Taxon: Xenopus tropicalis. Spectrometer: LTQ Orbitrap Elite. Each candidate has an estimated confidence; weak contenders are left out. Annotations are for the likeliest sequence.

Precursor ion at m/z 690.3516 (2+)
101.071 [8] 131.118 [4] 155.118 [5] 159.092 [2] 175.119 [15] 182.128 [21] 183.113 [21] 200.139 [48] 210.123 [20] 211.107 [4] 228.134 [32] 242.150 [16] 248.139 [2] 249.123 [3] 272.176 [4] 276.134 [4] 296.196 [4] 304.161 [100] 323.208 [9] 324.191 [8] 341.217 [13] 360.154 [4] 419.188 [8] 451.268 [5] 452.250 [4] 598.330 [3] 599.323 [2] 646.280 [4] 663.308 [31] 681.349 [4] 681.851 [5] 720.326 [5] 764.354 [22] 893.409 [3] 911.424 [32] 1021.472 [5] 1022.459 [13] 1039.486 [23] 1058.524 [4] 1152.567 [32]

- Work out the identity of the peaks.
  y1 +R	175.12
y2 +E	304.16
y3 +N(+0.98)	419.19
y5 +PF	663.31
y6 +T	764.35
y7 +F	911.42
y8 +Q	1039.49
y9 +I	1152.57
b2 +QV	228.13
b3 +I	341.22
y5-NH3	646.28
y7-H2O	893.41
y8-H2O	1021.47
y8-NH3	1022.46
b2-H2O	210.12
b2-NH3	211.11
b3-H2O	323.21
b3-NH3	324.19
b4-H2O	451.27
b4-NH3	452.25
b5-H2O	598.33
b5-NH3	599.32
b9-H2O	1058.52
a1	101.07
a2	200.14
prec-H2O++	681.35
internal IQ	242.15
internal QF-CO	248.14
internal FT	249.12
internal QF	276.13
internal PFN(+0.98)	360.15
prec-H2O++ M+1	681.85

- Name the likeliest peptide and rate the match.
  QVIQFTPFN(+0.98)ER - 99%

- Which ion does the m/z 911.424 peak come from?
  For m/z 911.424, the assignment is y7: the last 7 residues (FTPFNER), charge 1+.

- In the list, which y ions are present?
  y1, y2, y3, y5, y6, y7, y8 and y9.

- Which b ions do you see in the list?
  b2 and b3.